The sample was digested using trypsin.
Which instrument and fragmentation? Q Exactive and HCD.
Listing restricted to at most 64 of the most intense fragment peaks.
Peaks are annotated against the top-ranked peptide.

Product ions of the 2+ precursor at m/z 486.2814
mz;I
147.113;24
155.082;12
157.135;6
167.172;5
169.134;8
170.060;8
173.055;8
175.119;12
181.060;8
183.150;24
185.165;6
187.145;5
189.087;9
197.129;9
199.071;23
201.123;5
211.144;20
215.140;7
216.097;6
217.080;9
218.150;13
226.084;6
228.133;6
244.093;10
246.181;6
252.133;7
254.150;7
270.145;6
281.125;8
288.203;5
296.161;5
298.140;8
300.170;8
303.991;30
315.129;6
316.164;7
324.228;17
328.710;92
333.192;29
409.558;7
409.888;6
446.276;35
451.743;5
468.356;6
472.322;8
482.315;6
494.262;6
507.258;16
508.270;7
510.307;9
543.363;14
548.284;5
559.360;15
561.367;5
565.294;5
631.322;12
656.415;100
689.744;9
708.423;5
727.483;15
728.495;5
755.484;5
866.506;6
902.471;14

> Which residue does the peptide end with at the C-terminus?
K, lysine.

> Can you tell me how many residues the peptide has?
8 residues.

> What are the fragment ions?
ion	m/z
y1	147.113
y2	333.192
y3	446.276
y4	559.360
y5	656.415
y5^2+	328.710
y6	755.484
b2	217.080
y2-17	316.164
b2-18	199.071
b3-18	298.140
a2	189.087
int VP-28	169.134
int PI-28	183.150
int VP	197.129
int PI	211.144
int LW	300.170
int PIL	324.228
int PILW	510.307

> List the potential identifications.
{"ESVPILWK": 0.99}
Likely co-fragmented peptide: NEALAALLR, charge 2, m/z 485.79; its peaks: y1 175.119, b2 244.093, y2 288.203, b3 315.129, y4 472.322, y5 543.363, y7 727.483